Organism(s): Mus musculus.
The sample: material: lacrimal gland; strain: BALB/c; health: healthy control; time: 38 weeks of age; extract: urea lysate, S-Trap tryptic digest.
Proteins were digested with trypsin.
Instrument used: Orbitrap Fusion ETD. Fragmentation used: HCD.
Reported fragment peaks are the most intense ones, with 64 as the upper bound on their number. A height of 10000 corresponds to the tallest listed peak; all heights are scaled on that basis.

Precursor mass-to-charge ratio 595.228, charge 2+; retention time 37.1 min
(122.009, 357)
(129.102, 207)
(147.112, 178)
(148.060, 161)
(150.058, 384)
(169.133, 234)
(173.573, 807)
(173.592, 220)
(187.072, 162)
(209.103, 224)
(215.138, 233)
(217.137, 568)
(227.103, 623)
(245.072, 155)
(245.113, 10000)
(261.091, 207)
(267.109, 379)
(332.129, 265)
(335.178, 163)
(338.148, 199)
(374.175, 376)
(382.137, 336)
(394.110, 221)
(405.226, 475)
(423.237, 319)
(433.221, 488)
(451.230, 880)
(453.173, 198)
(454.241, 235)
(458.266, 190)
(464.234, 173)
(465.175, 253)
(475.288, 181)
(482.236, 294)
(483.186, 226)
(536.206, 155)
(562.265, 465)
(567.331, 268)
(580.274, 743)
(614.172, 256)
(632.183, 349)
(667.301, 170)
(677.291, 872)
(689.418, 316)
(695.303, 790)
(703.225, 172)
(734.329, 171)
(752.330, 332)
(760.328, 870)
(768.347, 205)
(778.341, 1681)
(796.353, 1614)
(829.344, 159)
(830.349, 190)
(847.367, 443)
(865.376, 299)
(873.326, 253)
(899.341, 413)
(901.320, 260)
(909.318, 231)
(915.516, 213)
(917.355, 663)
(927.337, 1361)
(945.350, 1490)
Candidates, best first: {"ELAHEDTC(mmts)PE": "99%"}
Elemental formula: C47H72N12O20S2 | Calculated monoisotopic mass: 1188.4427 Da | Explained intensity: 67% | Backbone bonds with an ion: 6 of 9 | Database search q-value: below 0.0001 | Measured neutral mass: 1188.441 Da
Fragment annotation: 245.11 is y2, 778.34 is b7-H2O, 796.35 is b7, 945.35 is b8, 927.34 is b8-H2O, 451.23 is b4, 677.29 is b6-H2O, 695.30 is b6, 580.27 is b5, 917.36 is a8, 227.10 is y2-H2O, 433.22 is b4-H2O, 562.27 is b5-H2O, 267.11 is HE internal, 382.14 is HED internal, 423.24 is a4, 215.14 is a2, 483.19 is HEDT internal, 209.10 is AH internal, 394.11 is y3, 338.15 is AHE internal, 453.17 is AHED internal, 148.06 is y1